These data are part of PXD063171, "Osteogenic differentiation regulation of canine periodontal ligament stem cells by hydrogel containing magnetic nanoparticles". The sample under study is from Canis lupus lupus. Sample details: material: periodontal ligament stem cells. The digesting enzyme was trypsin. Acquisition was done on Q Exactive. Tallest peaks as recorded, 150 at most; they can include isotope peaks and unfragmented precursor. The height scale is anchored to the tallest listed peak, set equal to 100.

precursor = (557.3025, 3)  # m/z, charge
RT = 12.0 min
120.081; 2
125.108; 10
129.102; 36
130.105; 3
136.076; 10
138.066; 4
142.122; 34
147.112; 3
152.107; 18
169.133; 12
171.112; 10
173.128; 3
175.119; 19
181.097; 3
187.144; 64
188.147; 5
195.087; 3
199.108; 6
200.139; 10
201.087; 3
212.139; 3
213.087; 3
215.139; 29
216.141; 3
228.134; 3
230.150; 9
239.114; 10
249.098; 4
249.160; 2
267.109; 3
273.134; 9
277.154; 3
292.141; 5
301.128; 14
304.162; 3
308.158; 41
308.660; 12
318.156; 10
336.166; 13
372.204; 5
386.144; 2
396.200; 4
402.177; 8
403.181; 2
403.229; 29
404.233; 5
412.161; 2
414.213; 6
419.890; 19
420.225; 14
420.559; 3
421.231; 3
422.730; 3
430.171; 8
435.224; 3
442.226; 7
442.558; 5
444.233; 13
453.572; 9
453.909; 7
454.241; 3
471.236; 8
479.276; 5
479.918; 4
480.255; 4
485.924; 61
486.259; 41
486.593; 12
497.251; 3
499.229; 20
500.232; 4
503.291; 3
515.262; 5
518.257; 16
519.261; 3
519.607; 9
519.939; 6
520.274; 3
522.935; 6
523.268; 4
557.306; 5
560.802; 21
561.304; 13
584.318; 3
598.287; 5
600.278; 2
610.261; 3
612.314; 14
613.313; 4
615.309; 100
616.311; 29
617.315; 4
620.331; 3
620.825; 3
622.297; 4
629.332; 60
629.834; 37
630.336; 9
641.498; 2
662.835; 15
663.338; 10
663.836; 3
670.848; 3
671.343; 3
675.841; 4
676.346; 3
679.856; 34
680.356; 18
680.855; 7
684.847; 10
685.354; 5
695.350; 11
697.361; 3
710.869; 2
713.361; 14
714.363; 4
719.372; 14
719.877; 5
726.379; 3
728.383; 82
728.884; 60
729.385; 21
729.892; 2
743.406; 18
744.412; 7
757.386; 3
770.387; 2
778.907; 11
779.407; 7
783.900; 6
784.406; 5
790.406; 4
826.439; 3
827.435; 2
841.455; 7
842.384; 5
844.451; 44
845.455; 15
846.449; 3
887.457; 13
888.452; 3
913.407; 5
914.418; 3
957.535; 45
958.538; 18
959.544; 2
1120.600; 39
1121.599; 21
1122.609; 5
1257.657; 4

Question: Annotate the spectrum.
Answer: 175.12 = y1, 304.16 = y2, 403.23 = y3, 518.26 = y4, 615.31 = y5, 308.16 = y5 2+, 743.41 = y6, 372.20 = y6 2+, 844.45 = y7, 422.73 = y7 2+, 957.54 = y8, 479.28 = y8 2+, 1120.60 = y9, 560.80 = y9 2+, 1257.66 = y10, 629.33 = y10 2+, 679.86 = y11 2+, 453.57 = y11 3+, 728.38 = y12 2+, 485.92 = y12 3+, 778.91 = y13 2+, 519.61 = y13 3+, 215.14 = b2, 713.36 = b6, 826.44 = b7, 598.29 = y5-NH3, 726.38 = y6-NH3, 414.21 = y7-NH3 2+, 620.33 = y10-H2O 2+, 620.83 = y10-NH3 2+, 670.85 = y11-H2O 2+, 671.34 = y11-NH3 2+, 719.37 = y12-H2O 2+, 770.39 = y13-NH3 2+, 695.35 = b6-H2O, 187.14 = a2, 171.11 = internal-TP-CO, 181.10 = internal-TP-H2O, 199.11 = internal-TP, 212.14 = internal-TK-H2O, 213.09 = internal-PD, 230.15 = internal-TK, 239.11 = internal-TH, 249.16 = internal-YL-CO, 273.13 = internal-HY-CO, 277.15 = internal-YL, 301.13 = internal-HY, 318.16 = internal-PTH-H2O, 336.17 = internal-PTH, 402.18 = internal-THY, 442.23 = internal-TKPD, 499.23 = internal-PTHY, 515.26 = internal-THYL, 612.31 = internal-PTHYL, 136.08 = immonium Y, 188.15 = a2 M+1, 216.14 = b2 M+1, 308.66 = y5 2+ M+1, 403.18 = internal-THY M+1, 404.23 = y3 M+1, 453.91 = y11 3+ M+1, 454.24 = y11 3+ M+2, 486.26 = y12 3+ M+1, 486.59 = y12 3+ M+2, 500.23 = internal-PTHY M+1, 519.26 = y4 M+1, 519.94 = y13 3+ M+1, 520.27 = y13 3+ M+2, 561.30 = y9 2+ M+1, 613.31 = internal-PTHYL M+1, 616.31 = y5 M+1, 617.32 = y5 M+2, 629.83 = y10 2+ M+1, 630.34 = y10 2+ M+2, 680.36 = y11 2+ M+1, 680.86 = y11 2+ M+2, 714.36 = b6 M+1, 719.88 = y12-H2O 2+ M+1, 728.88 = y12 2+ M+1, 729.39 = y12 2+ M+2, 729.89 = y12 2+ M+3, 744.41 = y6 M+1, 779.41 = y13 2+ M+1, 845.46 = y7 M+1, 958.54 = y8 M+1, 959.54 = y8 M+2, 1121.60 = y9 M+1, 1122.61 = y9 M+2

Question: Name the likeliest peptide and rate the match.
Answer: LTPTHYLTKPDVER (0.99)